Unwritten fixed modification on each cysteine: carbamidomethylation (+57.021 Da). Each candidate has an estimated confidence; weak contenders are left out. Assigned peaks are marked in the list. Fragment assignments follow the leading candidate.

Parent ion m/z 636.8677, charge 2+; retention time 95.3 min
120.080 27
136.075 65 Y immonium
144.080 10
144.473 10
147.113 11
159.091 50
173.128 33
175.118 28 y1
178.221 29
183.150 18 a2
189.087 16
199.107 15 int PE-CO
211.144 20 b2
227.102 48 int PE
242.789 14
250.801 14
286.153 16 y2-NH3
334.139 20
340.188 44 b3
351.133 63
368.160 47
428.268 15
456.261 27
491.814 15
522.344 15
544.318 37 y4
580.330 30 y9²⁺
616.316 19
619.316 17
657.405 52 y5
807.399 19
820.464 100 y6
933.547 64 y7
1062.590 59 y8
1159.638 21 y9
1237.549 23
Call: LPEIYIQLQR
Posterior probability: 99%
Modifications: none | Calculated monoisotopic mass: 1271.7238 Da | Precursor error: -2.3 ppm | Explained intensity: 55% | Order not shown by the fragments: Q7-Q9

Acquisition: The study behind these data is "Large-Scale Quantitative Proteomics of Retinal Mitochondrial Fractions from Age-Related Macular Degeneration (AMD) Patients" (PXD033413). The sample under study is from Homo sapiens. Recorded for this sample: material: retinal pigment epithelium, organelle-enriched fraction; clinical group: early AMD (Minnesota Grading System stage 2). Digestion was done with trypsin. For these measurements the instrument was Orbitrap Fusion Lumos.